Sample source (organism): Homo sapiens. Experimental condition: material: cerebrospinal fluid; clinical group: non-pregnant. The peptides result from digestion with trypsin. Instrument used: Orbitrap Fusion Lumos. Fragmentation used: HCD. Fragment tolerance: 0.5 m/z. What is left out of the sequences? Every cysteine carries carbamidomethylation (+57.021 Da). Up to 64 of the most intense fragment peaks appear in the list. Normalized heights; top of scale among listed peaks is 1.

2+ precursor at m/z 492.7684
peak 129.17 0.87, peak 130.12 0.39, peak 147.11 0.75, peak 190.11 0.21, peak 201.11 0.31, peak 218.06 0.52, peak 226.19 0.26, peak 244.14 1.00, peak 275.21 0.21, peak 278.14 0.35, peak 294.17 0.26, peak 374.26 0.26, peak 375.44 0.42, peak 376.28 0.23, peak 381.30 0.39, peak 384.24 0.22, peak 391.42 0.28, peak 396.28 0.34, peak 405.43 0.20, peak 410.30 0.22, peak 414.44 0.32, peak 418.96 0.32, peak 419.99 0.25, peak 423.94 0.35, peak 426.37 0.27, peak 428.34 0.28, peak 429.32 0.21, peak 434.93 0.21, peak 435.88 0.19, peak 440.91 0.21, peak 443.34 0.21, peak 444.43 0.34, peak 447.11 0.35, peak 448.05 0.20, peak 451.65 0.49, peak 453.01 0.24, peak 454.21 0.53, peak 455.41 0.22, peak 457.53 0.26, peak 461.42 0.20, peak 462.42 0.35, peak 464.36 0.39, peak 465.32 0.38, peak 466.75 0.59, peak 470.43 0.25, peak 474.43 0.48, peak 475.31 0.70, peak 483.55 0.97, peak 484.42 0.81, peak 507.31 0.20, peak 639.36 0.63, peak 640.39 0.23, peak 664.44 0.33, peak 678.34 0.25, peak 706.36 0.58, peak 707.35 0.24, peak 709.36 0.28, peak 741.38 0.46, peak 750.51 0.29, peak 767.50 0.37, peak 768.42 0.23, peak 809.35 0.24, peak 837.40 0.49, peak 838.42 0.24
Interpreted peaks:
147.11	y1 +K
244.14	y2 +P
454.21	y4 +PL
639.36	y6 +GK
767.50	y7 +Q
384.24	y7 2+
464.36	y8 2+ +C
218.06	b2 +GC
741.38	b7
226.19	y2-H2O
190.11	a2
483.55	prec-H2O 2+
640.39	y6 M+1
768.42	y7 M+1
Potential peptides:
  GCQGKPLPK [almost certain, 99%]
Chemical formula: C42H73N13O12S | Precursor mass error: +0.0 ppm | Bond coverage: 6 of 8 | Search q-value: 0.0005 | Neutral mass: 983.522 Da | Stretches of unproven order: G4-K5, P6-L7